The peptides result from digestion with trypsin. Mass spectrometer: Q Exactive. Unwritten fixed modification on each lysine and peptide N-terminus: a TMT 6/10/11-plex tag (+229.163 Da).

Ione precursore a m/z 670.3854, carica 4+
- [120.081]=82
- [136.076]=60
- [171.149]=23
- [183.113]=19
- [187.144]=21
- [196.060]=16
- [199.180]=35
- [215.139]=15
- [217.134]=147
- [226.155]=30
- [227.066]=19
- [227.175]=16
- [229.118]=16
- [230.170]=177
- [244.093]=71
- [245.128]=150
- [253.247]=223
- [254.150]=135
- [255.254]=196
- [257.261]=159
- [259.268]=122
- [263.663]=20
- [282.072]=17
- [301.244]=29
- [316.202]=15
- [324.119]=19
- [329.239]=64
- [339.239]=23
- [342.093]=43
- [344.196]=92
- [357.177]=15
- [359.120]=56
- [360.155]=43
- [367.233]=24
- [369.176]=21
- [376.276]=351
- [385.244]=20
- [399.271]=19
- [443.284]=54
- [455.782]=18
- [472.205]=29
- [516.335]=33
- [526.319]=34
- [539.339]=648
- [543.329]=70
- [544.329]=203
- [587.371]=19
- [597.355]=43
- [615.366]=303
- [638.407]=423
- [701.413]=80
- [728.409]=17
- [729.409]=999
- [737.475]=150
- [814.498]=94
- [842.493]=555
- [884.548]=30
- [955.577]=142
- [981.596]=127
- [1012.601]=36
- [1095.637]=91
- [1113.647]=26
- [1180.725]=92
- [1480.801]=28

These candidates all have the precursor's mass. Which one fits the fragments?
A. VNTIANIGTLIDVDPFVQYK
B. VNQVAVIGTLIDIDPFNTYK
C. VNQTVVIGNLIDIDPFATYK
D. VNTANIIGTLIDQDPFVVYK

Best fit: D
b and y ions matched in the spectrum: 9 for A, 4 for B, 4 for C and 15 for D.

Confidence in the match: confident
Marked peaks:
ion	m/z
y1	376.276
y2	539.339
y3	638.407
y4	737.475
y5	884.548
y6	981.596
b1	329.239
b2	443.284
b3	544.329
b4	615.366
b5	729.409
b6	842.493
b7	955.577
b8	1012.601
b9	1113.647
b3-H2O	526.319
b4-H2O	597.355
b9-H2O	1095.637
a1	301.244
a3	516.335
a4	587.371
a5	701.413
a6	814.498
internal-TL-CO	187.144
internal-II-CO	199.180
internal-TL	215.139
internal-PF-CO	217.134
internal-II	227.175
internal-ID	229.118
internal-DQ	244.093
internal-PF	245.128
internal-PFV	344.196
internal-IDQ	357.177
internal-DQD	359.120
internal-DPF	360.155
internal-IIGT	385.244
internal-IDQD	472.205
imm. F	120.081
imm. Y	136.076
whole tag	230.170